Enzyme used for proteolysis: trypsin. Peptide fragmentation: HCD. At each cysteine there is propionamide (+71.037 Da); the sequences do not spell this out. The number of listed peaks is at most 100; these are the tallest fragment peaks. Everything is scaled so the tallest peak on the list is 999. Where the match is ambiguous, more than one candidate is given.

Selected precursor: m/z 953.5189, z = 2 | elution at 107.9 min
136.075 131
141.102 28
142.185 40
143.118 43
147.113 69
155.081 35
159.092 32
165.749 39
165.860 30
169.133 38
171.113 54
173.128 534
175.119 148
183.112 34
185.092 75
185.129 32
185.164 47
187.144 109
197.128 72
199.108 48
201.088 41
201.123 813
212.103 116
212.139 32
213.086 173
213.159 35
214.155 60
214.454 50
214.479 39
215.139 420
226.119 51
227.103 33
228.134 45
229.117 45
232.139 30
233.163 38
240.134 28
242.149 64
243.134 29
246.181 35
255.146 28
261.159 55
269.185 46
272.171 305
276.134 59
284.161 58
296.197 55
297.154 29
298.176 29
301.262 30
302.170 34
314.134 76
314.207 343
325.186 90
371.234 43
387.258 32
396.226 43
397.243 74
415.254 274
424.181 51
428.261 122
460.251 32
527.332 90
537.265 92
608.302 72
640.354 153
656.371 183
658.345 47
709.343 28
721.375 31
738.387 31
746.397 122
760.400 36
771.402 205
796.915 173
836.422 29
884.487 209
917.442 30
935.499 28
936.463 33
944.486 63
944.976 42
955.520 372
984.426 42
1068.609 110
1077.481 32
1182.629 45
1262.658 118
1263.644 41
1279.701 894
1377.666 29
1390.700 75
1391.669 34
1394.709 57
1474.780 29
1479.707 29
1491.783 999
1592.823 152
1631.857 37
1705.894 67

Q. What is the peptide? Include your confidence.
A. {"TVITPDPNLAIDEVGVPR": "99%"}

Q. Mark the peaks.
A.
* 169.133 = internal VP-CO
* 171.113 = internal TP-CO
* 173.128 = a2
* 175.119 = y1
* 183.112 = b2-H2O
* 185.092 = internal PD-CO
* 185.129 = internal LA
* 185.164 = internal VI-CO
* 187.144 = internal IT-CO
* 197.128 = internal VP
* 199.108 = internal TP
* 201.123 = b2
* 212.103 = internal PN
* 213.086 = internal PD
* 213.159 = internal VI
* 215.139 = internal IT
* 228.134 = internal NL
* 229.117 = internal ID
* 255.146 = y2-NH3
* 272.171 = y2
* 296.197 = b3-H2O
* 314.134 = internal TPD
* 314.207 = b3
* 325.186 = internal PNL
* 371.234 = y3
* 387.258 = a4
* 396.226 = internal PNLA
* 397.243 = b4-H2O
* 415.254 = b4
* 424.181 = internal PDPN
* 428.261 = y4
* 527.332 = y5
* 537.265 = internal PDPNL
* 608.302 = internal PDPNLA
* 640.354 = y12++
* 656.371 = y6
* 746.397 = y14++
* 771.402 = y7
* 796.915 = y15++
* 884.487 = y8
* 955.520 = y9
* 1068.609 = y10
* 1262.658 = y12-NH3
* 1279.701 = y12
* 1394.709 = y13
* 1491.783 = y14
* 1592.823 = y15
* 1705.894 = y16

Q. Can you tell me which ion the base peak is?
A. m/z 1491.783, ion y14, the last 14 residues (PDPNLAIDEVGVPR), charge 1+.

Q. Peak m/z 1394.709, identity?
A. The ion y13 accounts for m/z 1394.709: the last 13 residues (DPNLAIDEVGVPR), charge 1+.

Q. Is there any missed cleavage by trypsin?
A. No missed cleavages.